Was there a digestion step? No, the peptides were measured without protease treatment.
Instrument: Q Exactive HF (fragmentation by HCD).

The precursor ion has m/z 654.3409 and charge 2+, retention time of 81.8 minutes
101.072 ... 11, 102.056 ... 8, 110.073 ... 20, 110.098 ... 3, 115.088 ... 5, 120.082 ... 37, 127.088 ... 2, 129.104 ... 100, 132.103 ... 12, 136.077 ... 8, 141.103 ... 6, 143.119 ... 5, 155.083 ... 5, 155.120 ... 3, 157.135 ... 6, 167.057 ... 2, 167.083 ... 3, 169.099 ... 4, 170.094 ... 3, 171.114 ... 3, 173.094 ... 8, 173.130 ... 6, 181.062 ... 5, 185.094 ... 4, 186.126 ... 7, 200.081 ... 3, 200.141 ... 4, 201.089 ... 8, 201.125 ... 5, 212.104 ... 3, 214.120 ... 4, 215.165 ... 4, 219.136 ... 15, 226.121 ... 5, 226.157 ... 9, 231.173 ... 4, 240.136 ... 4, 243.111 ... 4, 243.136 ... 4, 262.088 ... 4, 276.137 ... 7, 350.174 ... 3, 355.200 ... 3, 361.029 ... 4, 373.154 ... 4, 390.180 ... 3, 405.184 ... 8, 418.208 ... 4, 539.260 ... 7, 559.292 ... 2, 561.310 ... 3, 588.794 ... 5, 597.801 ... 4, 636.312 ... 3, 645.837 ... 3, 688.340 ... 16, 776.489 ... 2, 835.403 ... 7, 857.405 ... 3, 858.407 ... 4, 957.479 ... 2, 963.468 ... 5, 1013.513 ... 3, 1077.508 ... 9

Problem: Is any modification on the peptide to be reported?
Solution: Reportable modification: yes; oxidation on M3.

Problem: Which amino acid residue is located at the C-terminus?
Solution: Leucine or isoleucine, symbol L/I.

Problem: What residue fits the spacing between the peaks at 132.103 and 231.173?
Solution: Observed 99.070, residue mass 99.068, matched to valine (V).

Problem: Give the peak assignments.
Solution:
- y1 +L, 132.103
- y2 +V, 231.173
- b3 +KEM(+15.99), 405.184
- b6 +PSV, 688.340
- b7 +F, 835.403
- b7²⁺, 418.208
- b8 +Q, 963.468
- b9 +N, 1077.508
- b9²⁺, 539.260
- b10²⁺ +V, 588.794
- b2-H2O, 240.136
- b9-CH4SO, 1013.513
- int FQN, 390.180
- int PSVFQ, 559.292
- imm Q, 101.072
- imm E, 102.056
- imm F, 120.082

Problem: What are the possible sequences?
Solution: KEM(+15.99)PSVFQNVL
Confidence: very high